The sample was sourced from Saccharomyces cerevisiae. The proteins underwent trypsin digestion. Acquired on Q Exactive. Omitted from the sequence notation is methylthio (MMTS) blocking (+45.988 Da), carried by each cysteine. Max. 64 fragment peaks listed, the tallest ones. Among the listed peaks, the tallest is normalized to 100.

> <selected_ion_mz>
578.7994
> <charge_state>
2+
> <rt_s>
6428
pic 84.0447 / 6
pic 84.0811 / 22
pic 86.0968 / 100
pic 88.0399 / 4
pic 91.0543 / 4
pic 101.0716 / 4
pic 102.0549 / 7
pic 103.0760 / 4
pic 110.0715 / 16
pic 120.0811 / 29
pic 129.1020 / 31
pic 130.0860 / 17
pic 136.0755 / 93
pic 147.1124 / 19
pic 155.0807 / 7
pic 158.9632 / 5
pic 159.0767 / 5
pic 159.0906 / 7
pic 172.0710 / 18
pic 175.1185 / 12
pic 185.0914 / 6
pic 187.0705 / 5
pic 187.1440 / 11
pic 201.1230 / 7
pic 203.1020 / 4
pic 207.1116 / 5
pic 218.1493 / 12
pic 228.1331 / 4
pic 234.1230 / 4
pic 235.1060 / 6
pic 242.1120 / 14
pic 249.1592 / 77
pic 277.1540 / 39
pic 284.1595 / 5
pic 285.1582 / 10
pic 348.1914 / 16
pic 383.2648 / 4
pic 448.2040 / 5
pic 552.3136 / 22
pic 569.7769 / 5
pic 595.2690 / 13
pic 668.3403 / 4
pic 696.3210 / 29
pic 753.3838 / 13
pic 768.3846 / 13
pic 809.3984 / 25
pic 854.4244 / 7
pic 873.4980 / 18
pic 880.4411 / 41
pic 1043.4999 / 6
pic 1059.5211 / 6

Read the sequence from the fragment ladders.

Converting the precursor at m/z 578.7994 (2+) to neutral mass gives 1155.584 Da.

Series: y; read from: C-terminus; start: water plus a proton (19.018):
y1 147.1124: +128.0946 = K
y2 218.1493: +71.0369 = A
y4 448.2040: +230.0547 = possibly D + D
y5 595.2690: +147.0650 = F
y6 696.3210: +101.0520 = T
y7 809.3984: +113.0774 = L/I
y8 880.4411: +71.0427 = A
y9 1043.4999: +163.0588 = Y
Delta mass, final y ion to intact peptide (MH+): 113.09 = L/I

Start at 1.007 (a proton) and follow the b series from the N-terminus:
b2 277.1540: +276.1467 = a gap that could be L/I + Y
b3 348.1914: +71.0374 = A

From these steps alone: LYALTF{230.0547}AK. I and L are not distinguished.

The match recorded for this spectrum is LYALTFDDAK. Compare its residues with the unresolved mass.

- DD: calculated 230.054, observed 230.0547
The whole peptide comes to 1155.581 Da, against 1155.584 measured.

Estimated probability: 99%
Peaks accounted for: 84.0811: immonium K-NH3, 86.0968: immonium L/I, 88.0399: immonium D, 120.0811: immonium F, 129.1020: y(1)-H2O, 130.0860: y(1)-NH3, 136.0755: immonium Y, 147.1124: y(1), 159.0767: int(DA-CO), 187.0705: int(DA), 201.1230: y(2)-NH3, 207.1116: int(YA-CO), 218.1493: y(2), 235.1060: int(YA), 249.1592: a(2), 277.1540: b(2), 348.1914: b(3), 448.2040: y(4), 595.2690: y(5), 696.3210: y(6), 809.3984: y(7), 880.4411: y(8), 1043.4999: y(9)